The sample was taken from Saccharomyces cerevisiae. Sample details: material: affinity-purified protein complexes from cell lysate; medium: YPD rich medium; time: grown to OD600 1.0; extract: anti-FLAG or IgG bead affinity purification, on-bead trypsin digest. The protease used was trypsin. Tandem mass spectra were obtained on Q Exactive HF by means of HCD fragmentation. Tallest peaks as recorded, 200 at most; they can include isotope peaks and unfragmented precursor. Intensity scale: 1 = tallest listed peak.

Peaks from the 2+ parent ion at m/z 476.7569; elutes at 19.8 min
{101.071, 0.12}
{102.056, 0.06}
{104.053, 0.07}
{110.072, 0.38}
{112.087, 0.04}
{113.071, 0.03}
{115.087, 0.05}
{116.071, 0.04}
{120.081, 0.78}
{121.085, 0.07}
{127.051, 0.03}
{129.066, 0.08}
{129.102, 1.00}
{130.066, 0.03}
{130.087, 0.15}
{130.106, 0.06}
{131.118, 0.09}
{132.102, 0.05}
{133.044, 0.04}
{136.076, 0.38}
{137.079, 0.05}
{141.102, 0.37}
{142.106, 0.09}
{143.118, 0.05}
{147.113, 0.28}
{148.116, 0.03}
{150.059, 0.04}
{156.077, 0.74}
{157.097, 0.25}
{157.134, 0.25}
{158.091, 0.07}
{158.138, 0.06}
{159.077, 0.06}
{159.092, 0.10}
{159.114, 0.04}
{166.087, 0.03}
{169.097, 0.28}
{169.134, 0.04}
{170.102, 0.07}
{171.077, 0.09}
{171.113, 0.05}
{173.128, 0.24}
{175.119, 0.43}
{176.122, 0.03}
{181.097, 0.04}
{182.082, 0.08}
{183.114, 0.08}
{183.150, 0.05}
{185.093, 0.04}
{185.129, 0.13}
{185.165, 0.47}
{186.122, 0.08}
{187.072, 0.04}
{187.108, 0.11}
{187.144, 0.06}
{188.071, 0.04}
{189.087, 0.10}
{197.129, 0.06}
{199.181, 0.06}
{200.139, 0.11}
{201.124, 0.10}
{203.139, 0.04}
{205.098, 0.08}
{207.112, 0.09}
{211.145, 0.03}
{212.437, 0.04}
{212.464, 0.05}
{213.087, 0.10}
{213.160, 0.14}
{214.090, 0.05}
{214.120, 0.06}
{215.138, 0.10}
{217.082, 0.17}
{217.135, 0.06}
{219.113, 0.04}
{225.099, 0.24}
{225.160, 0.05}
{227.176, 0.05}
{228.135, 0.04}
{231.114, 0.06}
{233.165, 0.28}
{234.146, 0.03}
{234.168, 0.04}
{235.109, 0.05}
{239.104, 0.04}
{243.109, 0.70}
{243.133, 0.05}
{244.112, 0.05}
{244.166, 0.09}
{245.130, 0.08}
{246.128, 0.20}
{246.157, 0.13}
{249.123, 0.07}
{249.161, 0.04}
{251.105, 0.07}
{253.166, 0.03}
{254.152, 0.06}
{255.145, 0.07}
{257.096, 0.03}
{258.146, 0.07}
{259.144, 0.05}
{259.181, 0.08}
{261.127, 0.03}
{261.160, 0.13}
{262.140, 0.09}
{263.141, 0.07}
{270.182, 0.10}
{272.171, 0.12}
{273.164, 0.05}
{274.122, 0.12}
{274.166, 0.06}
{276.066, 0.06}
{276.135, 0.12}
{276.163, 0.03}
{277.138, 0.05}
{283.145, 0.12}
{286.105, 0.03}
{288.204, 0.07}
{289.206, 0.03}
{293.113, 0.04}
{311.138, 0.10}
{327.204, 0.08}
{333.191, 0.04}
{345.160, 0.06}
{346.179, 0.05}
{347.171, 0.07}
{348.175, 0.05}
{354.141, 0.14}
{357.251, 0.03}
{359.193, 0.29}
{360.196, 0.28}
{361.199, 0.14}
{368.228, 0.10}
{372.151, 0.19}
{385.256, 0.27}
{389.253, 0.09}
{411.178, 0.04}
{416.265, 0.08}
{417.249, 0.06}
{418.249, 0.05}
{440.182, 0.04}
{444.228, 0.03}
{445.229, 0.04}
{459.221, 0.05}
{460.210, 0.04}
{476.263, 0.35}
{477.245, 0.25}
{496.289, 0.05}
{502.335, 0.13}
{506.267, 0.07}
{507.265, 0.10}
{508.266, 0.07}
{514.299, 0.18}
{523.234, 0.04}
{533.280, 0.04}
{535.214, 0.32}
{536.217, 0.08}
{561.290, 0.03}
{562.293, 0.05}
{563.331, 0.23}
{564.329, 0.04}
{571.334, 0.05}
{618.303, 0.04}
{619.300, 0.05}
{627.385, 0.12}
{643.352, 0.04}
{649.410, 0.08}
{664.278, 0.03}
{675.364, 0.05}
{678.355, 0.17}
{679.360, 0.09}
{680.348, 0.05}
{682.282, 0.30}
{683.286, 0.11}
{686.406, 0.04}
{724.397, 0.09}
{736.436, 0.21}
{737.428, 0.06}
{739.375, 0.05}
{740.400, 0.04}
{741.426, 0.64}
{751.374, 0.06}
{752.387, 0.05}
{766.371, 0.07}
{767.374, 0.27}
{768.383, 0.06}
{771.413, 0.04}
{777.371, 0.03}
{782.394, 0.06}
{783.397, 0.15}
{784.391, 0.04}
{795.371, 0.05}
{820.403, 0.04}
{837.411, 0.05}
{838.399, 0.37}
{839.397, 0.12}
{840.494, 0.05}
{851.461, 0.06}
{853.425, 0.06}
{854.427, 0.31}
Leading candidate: TDSFILTR, 90%
PTMs: none
Precursor error: -3.5 ppm
Bonds covered: 7 of 7
From protein: Probable metalloprotease ARX1 (ARX1, Q03862)
Organism: Saccharomyces cerevisiae
Stretches of unproven order: none
Assignments: immonium R-NH3 112.087, immonium F 120.081, immonium F iso1 121.085, y1-NH3 158.091, y1 175.119, y1 iso1 176.122, a2 189.087, b2 217.082, y2-NH3 259.144, y2 276.163, b3-H2O 286.105, y3 389.253, y4 502.335, y5 649.410, y6 736.436, y7 851.461